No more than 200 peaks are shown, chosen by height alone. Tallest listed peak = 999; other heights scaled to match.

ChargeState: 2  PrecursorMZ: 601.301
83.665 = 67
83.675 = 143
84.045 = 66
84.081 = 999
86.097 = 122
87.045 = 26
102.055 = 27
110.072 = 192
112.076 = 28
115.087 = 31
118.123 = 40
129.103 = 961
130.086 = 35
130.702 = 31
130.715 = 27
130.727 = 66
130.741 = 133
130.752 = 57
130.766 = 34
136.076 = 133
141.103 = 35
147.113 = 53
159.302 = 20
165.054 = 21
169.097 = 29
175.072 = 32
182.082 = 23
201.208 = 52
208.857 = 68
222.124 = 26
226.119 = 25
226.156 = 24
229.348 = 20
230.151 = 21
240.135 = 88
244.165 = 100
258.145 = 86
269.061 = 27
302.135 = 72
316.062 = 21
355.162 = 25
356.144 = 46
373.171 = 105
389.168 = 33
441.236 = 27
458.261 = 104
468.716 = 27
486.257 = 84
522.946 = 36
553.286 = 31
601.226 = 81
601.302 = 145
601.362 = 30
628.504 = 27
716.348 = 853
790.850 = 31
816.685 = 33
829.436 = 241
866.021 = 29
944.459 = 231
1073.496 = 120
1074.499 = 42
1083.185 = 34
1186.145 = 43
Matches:
1. KEDIPGRHSY, 99%
Chemical formula: C52H80N16O17; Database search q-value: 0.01; Source protein: Mast cell carboxypeptidase A (CPA3, P15088); Residues: 107-116; Precursor neutral mass: 1200.587 Da
Peak assignments: 182.082 = y(1), 716.348 = y(6), 829.436 = y(7), 944.459 = y(8), 1073.496 = y(9), 258.145 = b(2), 373.171 = b(3), 486.257 = b(4), 240.135 = b(2)-H2O, 355.162 = b(3)-H2O, 356.144 = b(3)-NH3, 230.151 = a(2), 458.261 = a(4), 601.302 = parent++, 84.045 = immonium E-H2O, 84.081 = immonium K-NH3, 86.097 = immonium L/I, 102.055 = immonium E, 110.072 = immonium H, 136.076 = immonium Y, 1074.499 = y(9) M+1

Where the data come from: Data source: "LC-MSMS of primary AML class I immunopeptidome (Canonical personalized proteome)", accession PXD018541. The sample was obtained from Homo sapiens. Recorded for this sample: material: leukemic blasts; clinical group: acute myeloid leukemia; extract: MHC class I peptides. Was there a digestion step? No, the peptides were measured without protease treatment. Data were collected on Q Exactive HF.